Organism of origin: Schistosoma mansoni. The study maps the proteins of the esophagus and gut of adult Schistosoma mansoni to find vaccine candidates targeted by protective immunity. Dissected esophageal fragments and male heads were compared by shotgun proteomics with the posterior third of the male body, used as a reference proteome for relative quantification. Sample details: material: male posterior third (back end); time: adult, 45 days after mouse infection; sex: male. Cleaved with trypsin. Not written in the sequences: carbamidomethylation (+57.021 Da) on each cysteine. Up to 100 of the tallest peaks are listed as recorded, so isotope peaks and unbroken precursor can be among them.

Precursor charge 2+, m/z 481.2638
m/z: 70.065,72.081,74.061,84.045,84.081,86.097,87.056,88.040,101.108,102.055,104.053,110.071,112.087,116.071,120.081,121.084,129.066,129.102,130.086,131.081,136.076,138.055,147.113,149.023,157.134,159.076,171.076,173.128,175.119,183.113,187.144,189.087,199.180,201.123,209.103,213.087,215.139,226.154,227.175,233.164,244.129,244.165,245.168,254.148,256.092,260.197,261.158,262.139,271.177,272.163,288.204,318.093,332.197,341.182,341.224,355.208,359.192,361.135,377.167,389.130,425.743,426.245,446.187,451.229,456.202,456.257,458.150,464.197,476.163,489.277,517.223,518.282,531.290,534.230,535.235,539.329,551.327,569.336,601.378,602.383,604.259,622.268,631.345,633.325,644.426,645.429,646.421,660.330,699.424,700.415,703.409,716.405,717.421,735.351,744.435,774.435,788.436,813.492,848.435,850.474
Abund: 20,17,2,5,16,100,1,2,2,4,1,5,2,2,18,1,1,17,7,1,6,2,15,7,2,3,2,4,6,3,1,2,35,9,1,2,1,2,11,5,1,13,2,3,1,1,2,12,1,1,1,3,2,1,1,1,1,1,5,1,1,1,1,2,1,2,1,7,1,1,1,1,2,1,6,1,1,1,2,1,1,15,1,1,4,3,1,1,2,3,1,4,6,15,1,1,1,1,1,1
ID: LLLSASDDK [99%]
Modified residues: none; Calculated mass: 960.5128 Da; Error: +0.3 ppm; Explained intensity: 61%; Backbone bonds with an ion: 8 of 8; Order taken from the database: none
Fragment matches:
147.113 → y1
262.139 → y2
377.167 → y3
464.197 → y4
535.235 → y5
622.268 → y6
735.351 → y7
848.435 → y8
227.175 → b2
129.102 → y1-H2O
130.086 → y1-NH3
244.129 → y2-H2O
446.187 → y4-H2O
517.223 → y5-H2O
604.259 → y6-H2O
199.180 → a2
131.081 → internal-SA-CO
159.076 → internal-SA
173.128 → internal-LS-CO
183.113 → internal-LS-H2O
201.123 → internal-LS
318.093 → internal-SDD
361.135 → internal-SASD
389.130 → internal-ASDD
84.081 → Imm-K-NH3
86.097 → Imm-L/I
88.040 → Imm-D
101.108 → Imm-K
Likely also present: FLAIRDPK, 2+, precursor 480.29. Ions: y2 244.165, b2 261.158, b3 332.197, y3 359.192, b5 601.378, b6 716.405